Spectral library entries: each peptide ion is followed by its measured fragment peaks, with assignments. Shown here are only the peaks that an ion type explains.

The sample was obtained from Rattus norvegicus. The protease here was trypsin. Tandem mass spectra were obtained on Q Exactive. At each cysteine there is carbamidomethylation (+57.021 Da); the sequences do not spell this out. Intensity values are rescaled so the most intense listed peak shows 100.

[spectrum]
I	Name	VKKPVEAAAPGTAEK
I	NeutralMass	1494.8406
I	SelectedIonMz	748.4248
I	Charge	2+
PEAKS
129.102  100% y1-H2O
147.113  4% y1
169.133  6% internal PV-CO
197.129  4% internal PV
228.169  19% b2
257.195  10% internal KK
258.145  2% y2-H2O
276.156  2% y2
326.173  5% internal PVE
338.251  3% b3-H2O
347.190  3% y3
356.263  7% b3
397.207  4% internal PVEA
456.208  4% internal PGTAE
584.305  4% y6-H2O
602.317  42% y6
634.851  11% y13 2+
673.351  11% y7
744.394  6% y8
815.423  8% y9
894.536  4% b9
944.455  9% y10
1043.542  5% y11
1140.590  51% y12
1268.691  4% y13
Est. probability: 99%